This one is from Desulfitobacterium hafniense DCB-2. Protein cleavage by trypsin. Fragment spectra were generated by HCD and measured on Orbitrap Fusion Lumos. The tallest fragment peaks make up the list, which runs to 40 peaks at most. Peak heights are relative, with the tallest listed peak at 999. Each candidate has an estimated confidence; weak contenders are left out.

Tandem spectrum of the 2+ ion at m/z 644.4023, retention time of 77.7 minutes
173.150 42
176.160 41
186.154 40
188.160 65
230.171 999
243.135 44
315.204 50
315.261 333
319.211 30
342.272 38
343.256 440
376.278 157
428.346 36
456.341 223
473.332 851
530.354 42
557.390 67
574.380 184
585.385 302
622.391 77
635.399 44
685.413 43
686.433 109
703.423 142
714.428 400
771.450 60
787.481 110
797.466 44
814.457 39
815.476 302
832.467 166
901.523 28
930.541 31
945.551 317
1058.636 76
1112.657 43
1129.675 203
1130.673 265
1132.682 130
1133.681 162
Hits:
1. (tmt)-ILEETPK(tmt) | 99%
Elemental formula: C53[13C]8H104N10[15N]2O17
Calculated monoisotopic mass: 1286.7851 Da
Mass error: +3.8 ppm
Cleavages seen: 6 of 6
From protein: Peptidase M16 domain protein (Dhaf_3667, B8FQZ7)
Location: 215-221
Species: Desulfitobacterium hafniense
Precursor neutral mass: 1286.790 Da
Residues whose order the peaks leave open: none
What each peak is: 230.171: cleaved tag, 243.135: int. LE, 315.261: a1+, 343.256: b1+, 376.278: y1+, 428.346: a2+, 456.341: b2+, 473.332: y2+, 557.390: a3+, 574.380: y3+, 585.385: b3+, 635.399: p-H2O++, 685.413: y4-H2O+, 686.433: a4+, 703.423: y4+, 714.428: b4+, 787.481: a5+, 797.466: b5-H2O+, 814.457: y5-H2O+, 815.476: b5+, 832.467: y5+, 945.551: y6+